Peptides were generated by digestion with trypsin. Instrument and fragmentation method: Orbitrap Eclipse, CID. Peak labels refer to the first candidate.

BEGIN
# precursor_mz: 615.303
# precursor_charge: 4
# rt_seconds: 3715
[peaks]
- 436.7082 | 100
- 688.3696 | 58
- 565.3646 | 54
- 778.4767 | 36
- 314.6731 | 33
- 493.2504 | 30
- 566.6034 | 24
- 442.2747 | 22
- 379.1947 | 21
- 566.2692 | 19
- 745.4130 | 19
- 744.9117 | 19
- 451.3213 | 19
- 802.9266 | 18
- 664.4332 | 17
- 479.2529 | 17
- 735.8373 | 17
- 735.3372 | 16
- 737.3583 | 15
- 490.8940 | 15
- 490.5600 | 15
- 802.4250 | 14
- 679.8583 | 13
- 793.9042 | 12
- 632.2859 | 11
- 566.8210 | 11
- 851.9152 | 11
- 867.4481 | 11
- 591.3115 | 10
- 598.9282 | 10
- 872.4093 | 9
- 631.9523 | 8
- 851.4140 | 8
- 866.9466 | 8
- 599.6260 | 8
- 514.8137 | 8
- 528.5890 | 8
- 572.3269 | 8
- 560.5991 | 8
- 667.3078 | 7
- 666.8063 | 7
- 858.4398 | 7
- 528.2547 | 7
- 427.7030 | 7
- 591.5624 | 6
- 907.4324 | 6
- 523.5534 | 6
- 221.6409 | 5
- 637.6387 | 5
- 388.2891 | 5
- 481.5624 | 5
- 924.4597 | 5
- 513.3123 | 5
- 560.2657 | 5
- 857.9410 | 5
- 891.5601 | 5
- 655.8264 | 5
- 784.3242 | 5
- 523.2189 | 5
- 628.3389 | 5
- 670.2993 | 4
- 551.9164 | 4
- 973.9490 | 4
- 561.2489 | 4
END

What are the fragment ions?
[(451.3213, "y1"), (565.3646, "y2"), (664.4332, "y3"), (778.4767, "y4"), (891.5601, "y5"), (514.8137, "y6^2"), (572.3269, "y7^2"), (655.8264, "y8^2"), (737.3583, "y9^2"), (793.9042, "y10^2"), (851.4140, "y11^2"), (442.2747, "b1"), (221.6409, "b1^2"), (513.3123, "b2"), (628.3389, "b3"), (314.6731, "b3^2"), (379.1947, "b4^2"), (872.4093, "b5"), (436.7082, "b5^2"), (493.2504, "b6^2"), (784.3242, "b10^2"), (523.2189, "b10^3"), (598.9282, "b12^3"), (631.9523, "b13^3"), (688.3696, "y9-H3PO4^2"), (744.9117, "y10-H3PO4^2"), (802.4250, "y11-H3PO4^2"), (866.9466, "y12-H3PO4^2"), (924.4597, "y13-H3PO4^2"), (427.7030, "b5-H2O^2"), (666.8063, "b9-H3PO4^2"), (735.3372, "b10-H3PO4^2"), (523.5534, "b10^3 13C"), (632.2859, "b13^3 13C"), (667.3078, "b9-H3PO4^2 13C"), (735.8373, "b10-H3PO4^2 13C"), (745.4130, "y10-H3PO4^2 13C"), (802.9266, "y11-H3PO4^2 13C"), (851.9152, "y11^2 13C"), (867.4481, "y12-H3PO4^2 13C")]

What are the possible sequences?
(tmtpro)-HADEDIYS(ph)DHINVNK(tmtpro)
Assignment confidence: 99%

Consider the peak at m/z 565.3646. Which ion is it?
mz=565.3646; ion=y2; description=the last 2 residues (NK), charge 1+

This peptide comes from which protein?
isoleucine--tRNA ligase (PF3D7_1332900, Q8IDZ9), residues 339 to 353.

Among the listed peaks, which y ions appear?
y1, y2, y3, y4, y5, y6, y7, y8, y9, y10 and y11.